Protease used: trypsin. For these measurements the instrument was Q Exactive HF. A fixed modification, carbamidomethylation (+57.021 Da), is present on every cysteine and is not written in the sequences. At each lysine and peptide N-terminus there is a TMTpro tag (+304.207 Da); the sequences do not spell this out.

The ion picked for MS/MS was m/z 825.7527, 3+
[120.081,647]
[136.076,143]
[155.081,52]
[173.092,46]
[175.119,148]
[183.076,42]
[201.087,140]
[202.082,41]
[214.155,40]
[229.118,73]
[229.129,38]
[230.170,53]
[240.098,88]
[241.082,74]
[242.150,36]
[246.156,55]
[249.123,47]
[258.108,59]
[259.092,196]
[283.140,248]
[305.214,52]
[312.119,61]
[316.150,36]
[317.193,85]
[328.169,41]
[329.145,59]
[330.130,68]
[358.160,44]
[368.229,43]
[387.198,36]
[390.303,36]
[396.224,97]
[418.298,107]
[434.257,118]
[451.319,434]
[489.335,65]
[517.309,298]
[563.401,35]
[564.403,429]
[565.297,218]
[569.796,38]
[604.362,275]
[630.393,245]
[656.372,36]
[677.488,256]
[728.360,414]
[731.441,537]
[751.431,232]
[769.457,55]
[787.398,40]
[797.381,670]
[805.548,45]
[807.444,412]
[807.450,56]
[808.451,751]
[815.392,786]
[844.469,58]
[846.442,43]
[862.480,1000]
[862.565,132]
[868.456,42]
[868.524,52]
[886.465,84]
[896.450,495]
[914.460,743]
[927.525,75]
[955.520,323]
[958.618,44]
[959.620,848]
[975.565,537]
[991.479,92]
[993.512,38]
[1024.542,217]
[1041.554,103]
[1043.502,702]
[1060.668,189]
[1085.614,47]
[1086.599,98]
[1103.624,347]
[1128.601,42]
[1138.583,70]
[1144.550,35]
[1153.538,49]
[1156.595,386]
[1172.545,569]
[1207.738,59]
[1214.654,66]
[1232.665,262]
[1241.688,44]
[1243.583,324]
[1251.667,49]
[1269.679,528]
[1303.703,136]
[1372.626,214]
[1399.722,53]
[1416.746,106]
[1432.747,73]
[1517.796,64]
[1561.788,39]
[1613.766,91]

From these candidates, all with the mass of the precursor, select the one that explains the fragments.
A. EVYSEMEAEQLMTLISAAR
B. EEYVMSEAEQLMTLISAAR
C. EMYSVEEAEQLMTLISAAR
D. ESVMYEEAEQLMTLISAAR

Selected: C, EMYSVEEAEQLMTLISAAR. b and y ions matched in the spectrum: 18 for A, 18 for B, 23 for C and 20 for D.

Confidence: very strong, 99%
Identified fragments:
175.119	y1
246.156	y2
317.193	y3
517.309	y5
630.393	y6
731.441	y7
862.480	y8
975.565	y9
1103.624	y10
1232.665	y11
1303.703	y12
1432.747	y13
1561.788	y14
434.257	b1
565.297	b2
728.360	b3
815.392	b4
914.460	b5
1043.502	b6
1172.545	b7
1243.583	b8
1372.626	b9
1613.766	b11
229.129	y2-NH3
387.198	y4-NH3
844.469	y8-H2O
1085.614	y10-H2O
1086.599	y10-NH3
1214.654	y11-H2O
797.381	b4-H2O
896.450	b5-H2O
787.398	a4
886.465	a5
1144.550	a7
173.092	EA-CO internal
183.076	EA-H2O internal
201.087	EA internal
214.155	QL-CO internal
229.118	VE internal
240.098	EQ-H2O internal
241.082	EE-H2O internal
242.150	QL internal
258.108	EQ internal
259.092	EE internal
312.119	EEA-H2O internal
316.150	SVE internal
329.145	AEQ internal
330.130	EEA internal
358.160	VEE internal
136.076	Y immonium
305.214	tag ion